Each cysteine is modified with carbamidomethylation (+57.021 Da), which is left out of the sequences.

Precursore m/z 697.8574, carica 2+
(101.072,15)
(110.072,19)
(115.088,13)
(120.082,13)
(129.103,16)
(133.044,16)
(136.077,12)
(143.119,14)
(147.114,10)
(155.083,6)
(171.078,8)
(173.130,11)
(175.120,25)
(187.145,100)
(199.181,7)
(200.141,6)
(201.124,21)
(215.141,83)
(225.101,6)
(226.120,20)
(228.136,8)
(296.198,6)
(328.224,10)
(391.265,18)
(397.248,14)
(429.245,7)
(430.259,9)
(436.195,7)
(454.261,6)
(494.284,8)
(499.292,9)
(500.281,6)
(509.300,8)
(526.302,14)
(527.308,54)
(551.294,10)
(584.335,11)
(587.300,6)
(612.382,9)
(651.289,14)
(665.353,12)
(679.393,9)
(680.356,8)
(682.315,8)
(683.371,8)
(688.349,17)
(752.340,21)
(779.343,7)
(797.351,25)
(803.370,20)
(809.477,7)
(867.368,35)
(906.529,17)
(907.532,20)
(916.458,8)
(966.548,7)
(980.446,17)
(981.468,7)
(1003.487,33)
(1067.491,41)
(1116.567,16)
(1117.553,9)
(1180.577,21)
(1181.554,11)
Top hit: TIISLDTSQM[Oxidation]NR [99%]
PTMs: oxidation on M10; Elemental formula: C56H99N17O22S; Monoisotopic mass: 1393.6871 Da; Matched intensity: 46%; Backbone bonds with an ion: 8 of 11; Source protein: Alkyldihydroxyacetonephosphate synthase, peroxisomal (AGPS, O00116); Residues: 254-265; Taxon: Homo sapiens; Order not shown by the fragments: T1-I2, S8-Q9, M10-N11
What each peak is:
101.072  Q immonium
175.120  y1
187.145  a2
215.141  b2
328.224  b3
397.248  b4-18
436.195  y3
651.289  y5
752.340  y6
803.370  y7-64
867.368  y7
916.458  y8-64
980.446  y8
1003.487  y9-64
1067.491  y9
1116.567  y10-64
1180.577  y10

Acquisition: Sample from Homo sapiens. The sample: material: kidney biopsy, formalin-fixed paraffin-embedded; clinical group: focal segmental glomerulosclerosis (children). For digestion, trypsin was used. The measurements used Q Exactive HF as the mass spectrometer and HCD for fragmentation.